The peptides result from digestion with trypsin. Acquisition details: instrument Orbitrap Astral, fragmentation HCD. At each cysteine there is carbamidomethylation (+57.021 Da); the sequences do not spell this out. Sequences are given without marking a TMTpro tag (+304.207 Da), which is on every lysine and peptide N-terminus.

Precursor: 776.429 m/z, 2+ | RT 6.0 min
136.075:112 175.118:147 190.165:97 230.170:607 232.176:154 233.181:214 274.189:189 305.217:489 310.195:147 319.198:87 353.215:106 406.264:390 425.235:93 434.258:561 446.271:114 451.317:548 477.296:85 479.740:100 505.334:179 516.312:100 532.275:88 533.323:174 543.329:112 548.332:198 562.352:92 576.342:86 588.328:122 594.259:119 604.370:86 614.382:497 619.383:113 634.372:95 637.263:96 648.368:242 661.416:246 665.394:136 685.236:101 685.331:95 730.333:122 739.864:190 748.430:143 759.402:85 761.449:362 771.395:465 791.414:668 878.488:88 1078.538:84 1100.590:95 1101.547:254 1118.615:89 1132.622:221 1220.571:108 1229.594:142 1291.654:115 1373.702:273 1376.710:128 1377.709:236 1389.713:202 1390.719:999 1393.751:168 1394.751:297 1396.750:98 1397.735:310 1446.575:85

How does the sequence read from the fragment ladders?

Precursor: m/z 776.429; charge: 2+; neutral mass: 1550.843 Da.

y ions read from the C-terminal end; the starting point is water plus a proton (19.018):
y1 451.317: +432.299 = K(+304.21)
y2 614.382: +163.065 = Y
y3 761.449: +147.067 = F
y 1118.615: +357.166 = residues left unassigned
Beyond the last y ion, up to the whole peptide (MH+): 433.24 = E with the terminal +304.21

b series, reading in from the N-terminus, initial value a proton (1.007):
b1 434.258: +433.251 = E with the terminal +304.21
b2 533.323: +99.065 = V
b4 791.414: +258.091 = maybe E + E
b6 1101.547: +310.133 = possibly F + Y
Taking water and the last b ion from MH+ leaves 432.29 = K(+304.21)

That gives EV[258.091]FYK; these steps do not settle the rest.

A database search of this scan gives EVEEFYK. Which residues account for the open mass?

258.091: EE, 258.085 by calculation
Peptide mass: 1550.848 Da (calculated).

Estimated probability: 0.95
Explained peaks:
* 136.075 = immonium Y
* 406.264 = a1
* 434.258 = b1
* 451.317 = y1
* 505.334 = a2
* 533.323 = b2
* 614.382 = y2
* 634.372 = a3
* 761.449 = y3
* 791.414 = b4
* 1100.590 = y6-H2O
* 1101.547 = b6
* 1118.615 = y6